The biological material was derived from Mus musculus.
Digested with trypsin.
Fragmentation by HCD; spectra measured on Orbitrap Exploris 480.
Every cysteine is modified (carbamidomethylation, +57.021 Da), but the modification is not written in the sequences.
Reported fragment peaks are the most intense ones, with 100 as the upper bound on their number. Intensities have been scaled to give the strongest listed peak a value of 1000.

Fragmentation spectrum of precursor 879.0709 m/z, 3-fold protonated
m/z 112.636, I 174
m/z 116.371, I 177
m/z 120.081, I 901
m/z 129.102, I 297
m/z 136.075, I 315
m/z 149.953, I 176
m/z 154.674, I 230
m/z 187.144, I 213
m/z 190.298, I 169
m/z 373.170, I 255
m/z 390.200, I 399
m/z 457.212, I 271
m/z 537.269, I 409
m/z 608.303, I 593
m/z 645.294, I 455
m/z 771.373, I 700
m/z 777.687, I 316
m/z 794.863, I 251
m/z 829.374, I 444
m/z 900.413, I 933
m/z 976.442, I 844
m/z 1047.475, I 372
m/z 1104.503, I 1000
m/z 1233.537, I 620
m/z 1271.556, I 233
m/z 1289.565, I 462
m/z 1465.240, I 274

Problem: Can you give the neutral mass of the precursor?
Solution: (m/z − 1.00728) × 3 = 2634.191 Da.

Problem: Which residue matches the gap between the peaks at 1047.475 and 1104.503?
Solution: The gap comes to 57.028. The residue that fits is glycine (G), residue mass 57.021.

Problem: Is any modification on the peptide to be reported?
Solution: The answer is no.

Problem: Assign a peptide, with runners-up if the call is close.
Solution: KDEPPFDFPDTLEGFEYAFNEK (almost certain, 99%)

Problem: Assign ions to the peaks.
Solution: y3 (390.200); y4 (537.269); y5 (608.303); y6 (771.373); y7 (900.413); y8 (1047.475); y9 (1104.503); y10 (1233.537); b3 (373.170); b7 (829.374); b8 (976.442); b11 (1289.565); b11++ (645.294); b14++ (794.863); y1-H2O (129.102); b11-H2O (1271.556); int(PPFD) (457.212); imm(F) (120.081); imm(Y) (136.075)

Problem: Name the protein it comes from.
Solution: Cotranscriptional regulator ARB2A (Arb2a, Q3TNH5), residues 49 to 70 (not unique: other genes encoding it, 1).

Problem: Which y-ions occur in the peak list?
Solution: y3, y4, y5, y6, y7, y8, y9 and y10.